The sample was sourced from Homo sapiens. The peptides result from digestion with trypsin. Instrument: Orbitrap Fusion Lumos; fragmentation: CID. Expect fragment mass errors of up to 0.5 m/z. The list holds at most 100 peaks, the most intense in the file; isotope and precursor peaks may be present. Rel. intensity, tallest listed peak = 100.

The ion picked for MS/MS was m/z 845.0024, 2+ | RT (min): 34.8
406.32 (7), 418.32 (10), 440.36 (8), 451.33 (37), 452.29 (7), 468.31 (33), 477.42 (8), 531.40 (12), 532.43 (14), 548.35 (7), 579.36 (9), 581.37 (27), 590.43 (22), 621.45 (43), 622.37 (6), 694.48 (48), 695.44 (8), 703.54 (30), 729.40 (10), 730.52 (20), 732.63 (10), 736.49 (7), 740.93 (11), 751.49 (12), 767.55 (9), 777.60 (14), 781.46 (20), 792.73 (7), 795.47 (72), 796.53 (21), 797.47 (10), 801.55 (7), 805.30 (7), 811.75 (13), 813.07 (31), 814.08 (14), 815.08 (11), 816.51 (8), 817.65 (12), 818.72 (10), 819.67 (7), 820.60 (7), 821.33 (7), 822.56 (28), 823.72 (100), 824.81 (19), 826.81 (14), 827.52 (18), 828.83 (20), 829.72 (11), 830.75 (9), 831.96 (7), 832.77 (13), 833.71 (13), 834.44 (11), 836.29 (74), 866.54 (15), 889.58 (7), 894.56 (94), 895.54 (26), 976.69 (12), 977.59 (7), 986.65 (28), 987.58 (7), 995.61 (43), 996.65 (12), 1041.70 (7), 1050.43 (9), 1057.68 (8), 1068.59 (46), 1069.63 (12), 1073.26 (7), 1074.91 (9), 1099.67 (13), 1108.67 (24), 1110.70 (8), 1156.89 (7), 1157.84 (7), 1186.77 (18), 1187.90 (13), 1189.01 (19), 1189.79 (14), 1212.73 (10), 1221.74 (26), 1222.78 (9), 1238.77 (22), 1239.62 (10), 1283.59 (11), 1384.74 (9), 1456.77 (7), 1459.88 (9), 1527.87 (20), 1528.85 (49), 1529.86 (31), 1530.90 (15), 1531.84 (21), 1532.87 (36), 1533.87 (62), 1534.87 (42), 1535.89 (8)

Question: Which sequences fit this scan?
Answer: [+304.2071]-TALIYSDGLK[+304.2071]
Probability: 0.99

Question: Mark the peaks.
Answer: 451.33 = y_1 | 621.45 = y_3 | 736.49 = y_4 | 823.72 = y_5 | 986.65 = y_6 | 1099.67 = y_7 | 1212.73 = y_8 | 406.32 = b_1 | 477.42 = b_2 | 590.43 = b_3 | 703.54 = b_4 | 866.54 = b_5 | 1068.59 = b_7 | 1238.77 = b_9 | 836.29 = precursor-H2O++ | 452.29 = y_1 iso1 | 622.37 = y_3 iso1 | 824.81 = y_5 iso1 | 987.58 = y_6 iso1 | 1069.63 = b_7 iso1 | 1239.62 = b_9 iso1

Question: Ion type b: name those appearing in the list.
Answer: b1, b2, b3, b4, b5, b7 and b9.

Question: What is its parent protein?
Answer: Kinetochore-associated protein 1 (KNTC1, P50748), residues 504 to 513.